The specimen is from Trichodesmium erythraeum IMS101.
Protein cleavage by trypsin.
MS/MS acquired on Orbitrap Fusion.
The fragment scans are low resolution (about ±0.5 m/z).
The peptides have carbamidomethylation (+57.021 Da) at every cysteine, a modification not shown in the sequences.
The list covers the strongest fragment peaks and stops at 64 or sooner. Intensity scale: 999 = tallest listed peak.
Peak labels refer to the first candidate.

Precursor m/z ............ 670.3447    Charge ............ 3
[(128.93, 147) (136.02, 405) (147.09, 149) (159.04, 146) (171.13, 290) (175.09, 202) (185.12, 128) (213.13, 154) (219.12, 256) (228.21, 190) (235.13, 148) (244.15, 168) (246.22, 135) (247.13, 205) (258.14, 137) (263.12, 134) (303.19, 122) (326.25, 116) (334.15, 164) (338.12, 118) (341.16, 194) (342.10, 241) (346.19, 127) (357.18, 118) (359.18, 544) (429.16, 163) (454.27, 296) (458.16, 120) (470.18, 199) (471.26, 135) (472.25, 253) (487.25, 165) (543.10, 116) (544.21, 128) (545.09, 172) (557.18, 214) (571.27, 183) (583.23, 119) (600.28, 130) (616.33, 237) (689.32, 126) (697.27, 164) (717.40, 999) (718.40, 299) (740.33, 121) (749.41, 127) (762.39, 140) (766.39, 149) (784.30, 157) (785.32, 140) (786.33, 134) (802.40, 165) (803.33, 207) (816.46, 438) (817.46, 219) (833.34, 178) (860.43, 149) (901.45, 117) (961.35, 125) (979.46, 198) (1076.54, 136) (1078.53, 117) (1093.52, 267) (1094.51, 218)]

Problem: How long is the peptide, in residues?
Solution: The peptide has 17 residues.

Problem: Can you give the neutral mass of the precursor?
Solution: Taking the proton mass 1.00728 off the m/z and then multiplying by 3 gives 2008.012 Da.

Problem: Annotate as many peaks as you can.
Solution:
147.09: y1 +K
246.22: y2 +V
359.18: y3 +L
487.25: y4 +Q
244.15: y4^2+
616.33: y5 +E
717.40: y6 +T
816.46: y7 +V
979.46: y8 +Y
1093.52: y9 +N
247.13: b2 +VF
334.15: b3 +S
803.33: b7
697.27: b12^2+
1076.54: y9-NH3
219.12: a2
136.02: imm. Y
718.40: y6 M+1
817.46: y7 M+1
1094.51: y9 M+1

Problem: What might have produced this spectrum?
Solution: VFSPDEQLNYVTEQLVK [99%]

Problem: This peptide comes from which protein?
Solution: AMP-dependent synthetase and ligase (Tery_2109, Q113H9), residues 856 to 872.

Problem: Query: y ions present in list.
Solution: y1, y2, y3, y4, y5, y6, y7, y8 and y9.

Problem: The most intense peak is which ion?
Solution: m/z 717.40 is identified as y6, representing the last 6 residues (TEQLVK), charge 1+.